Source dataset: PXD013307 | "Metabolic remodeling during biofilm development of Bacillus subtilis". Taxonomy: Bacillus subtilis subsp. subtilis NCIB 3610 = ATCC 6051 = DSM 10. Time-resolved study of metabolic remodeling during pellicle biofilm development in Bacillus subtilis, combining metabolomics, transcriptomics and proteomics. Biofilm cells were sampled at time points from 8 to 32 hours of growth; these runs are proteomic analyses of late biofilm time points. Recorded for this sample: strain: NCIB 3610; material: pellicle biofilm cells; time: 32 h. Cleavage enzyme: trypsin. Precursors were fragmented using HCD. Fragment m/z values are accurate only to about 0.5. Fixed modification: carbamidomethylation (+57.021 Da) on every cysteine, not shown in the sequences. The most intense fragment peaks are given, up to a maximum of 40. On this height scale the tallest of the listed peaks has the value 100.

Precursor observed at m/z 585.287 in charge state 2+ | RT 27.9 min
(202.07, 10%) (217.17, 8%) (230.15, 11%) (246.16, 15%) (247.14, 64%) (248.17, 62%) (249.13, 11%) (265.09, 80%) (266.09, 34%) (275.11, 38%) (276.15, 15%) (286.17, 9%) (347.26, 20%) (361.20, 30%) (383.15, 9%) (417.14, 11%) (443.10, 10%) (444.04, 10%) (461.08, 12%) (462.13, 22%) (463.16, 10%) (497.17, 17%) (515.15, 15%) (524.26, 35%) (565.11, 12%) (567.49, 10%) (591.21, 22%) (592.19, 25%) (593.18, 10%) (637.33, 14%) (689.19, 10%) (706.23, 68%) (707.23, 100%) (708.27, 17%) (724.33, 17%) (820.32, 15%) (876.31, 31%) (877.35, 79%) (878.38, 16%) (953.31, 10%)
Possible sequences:
  ESDNSLYLTK 99%
Chemical formula: C50H80N12O20 | Share of listed intensity explained: 14% | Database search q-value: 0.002 | From protein: Stage VI sporulation protein D (spoVID, P37963) | Position in protein: 501-510 | Organism: Bacillus subtilis | Neutral mass: 1168.559 Da | Order not shown by the fragments: E1-S2, D3-N4, L8-K10
Peak annotations: 361.20 = y3, 524.26 = y4, 637.33 = y5, 724.33 = y6, 953.31 = y8, 217.17 = b2, 230.15 = y2-H2O, 515.15 = b5-H2O